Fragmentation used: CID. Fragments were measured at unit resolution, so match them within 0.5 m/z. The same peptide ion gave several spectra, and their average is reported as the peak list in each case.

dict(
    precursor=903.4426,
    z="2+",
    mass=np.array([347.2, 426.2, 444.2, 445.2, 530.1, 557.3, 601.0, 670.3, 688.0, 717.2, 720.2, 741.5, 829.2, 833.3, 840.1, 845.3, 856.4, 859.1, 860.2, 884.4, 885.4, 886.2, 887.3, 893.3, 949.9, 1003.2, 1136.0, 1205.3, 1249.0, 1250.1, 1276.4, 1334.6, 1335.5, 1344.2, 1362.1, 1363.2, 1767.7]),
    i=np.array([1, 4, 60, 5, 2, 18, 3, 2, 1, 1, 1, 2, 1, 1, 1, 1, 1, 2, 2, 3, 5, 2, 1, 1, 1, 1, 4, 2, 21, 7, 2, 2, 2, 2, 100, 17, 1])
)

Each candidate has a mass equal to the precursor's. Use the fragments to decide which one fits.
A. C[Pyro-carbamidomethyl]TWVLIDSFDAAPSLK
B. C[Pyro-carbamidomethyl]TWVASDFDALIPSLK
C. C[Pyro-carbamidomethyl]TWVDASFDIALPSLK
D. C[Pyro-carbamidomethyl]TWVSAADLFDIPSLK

Option B: C[Pyro-carbamidomethyl]TWVASDFDALIPSLK. Matched ions (b and y): 5 for A, 14 for B, 10 for C and 6 for D.

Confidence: 0.99
Explained peaks: {"444.2": "y4+", "557.3": "y5+", "445.2": "y4+ M+1", "426.2": "y4-H2O+", "601.0": "b5+", "1205.3": "y11+", "670.3": "y6+"}